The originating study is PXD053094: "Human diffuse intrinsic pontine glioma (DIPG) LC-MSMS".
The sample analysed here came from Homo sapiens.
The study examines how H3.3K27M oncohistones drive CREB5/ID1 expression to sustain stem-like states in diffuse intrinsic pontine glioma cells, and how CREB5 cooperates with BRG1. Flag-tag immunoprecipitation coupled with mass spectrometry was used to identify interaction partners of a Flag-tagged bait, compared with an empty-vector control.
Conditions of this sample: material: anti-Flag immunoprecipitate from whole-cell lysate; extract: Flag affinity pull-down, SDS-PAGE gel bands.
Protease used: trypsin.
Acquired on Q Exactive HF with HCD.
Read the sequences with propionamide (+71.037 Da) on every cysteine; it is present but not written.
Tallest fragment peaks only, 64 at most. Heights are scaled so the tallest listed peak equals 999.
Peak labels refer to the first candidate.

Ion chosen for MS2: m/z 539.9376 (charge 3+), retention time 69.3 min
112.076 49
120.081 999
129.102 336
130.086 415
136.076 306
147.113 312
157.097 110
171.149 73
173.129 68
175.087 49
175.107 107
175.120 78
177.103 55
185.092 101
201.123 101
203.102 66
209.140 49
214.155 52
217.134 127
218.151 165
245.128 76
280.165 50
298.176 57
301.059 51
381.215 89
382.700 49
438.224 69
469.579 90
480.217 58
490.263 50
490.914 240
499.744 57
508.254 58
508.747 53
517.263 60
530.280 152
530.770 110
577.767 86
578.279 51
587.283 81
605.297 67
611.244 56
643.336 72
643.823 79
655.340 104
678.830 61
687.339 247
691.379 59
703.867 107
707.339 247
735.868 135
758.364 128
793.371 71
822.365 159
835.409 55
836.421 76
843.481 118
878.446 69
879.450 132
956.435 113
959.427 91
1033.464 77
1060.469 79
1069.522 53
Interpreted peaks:
| m/z | ion |
|---|---|
| 147.113 | y1 |
| 218.151 | y2 |
| 707.339 | y6 |
| 822.365 | y7 |
| 959.427 | y8 |
| 480.217 | y8++ |
| 1060.469 | y9 |
| 587.283 | y10++ |
| 643.823 | y11++ |
| 687.339 | y12++ |
| 735.868 | y13++ |
| 490.914 | y13+++ |
| 245.128 | b2 |
| 129.102 | y1-H2O |
| 130.086 | y1-NH3 |
| 201.123 | y2-NH3 |
| 643.336 | y6-CH4SO |
| 758.364 | y7-CH4SO |
| 578.279 | y10-H2O++ |
| 655.340 | y12-CH4SO++ |
| 678.830 | y12-NH3++ |
| 703.867 | y13-CH4SO++ |
| 217.134 | a2 |
| 157.097 | PS-CO internal |
| 185.092 | PS internal |
| 280.165 | PSL-H2O internal |
| 298.176 | PSL internal |
| 120.081 | immonium F |
Sequences that fit:
1. FPSLLTHN(deam)ENM(ox)VAK - 95%
Mods: deamidation on N8 and oxidation on M11
Chemical formula: C71H112N18O23S
Error: +2.5 ppm
Backbone bonds with an ion: 10 of 13
Protein match: Large ribosomal subunit protein uL1 (RPL10A, P62906)
Protein positions: 134-147
Organism: Homo sapiens
Observed mass: 1616.791 Da
Residues the ladder does not order: E9-V12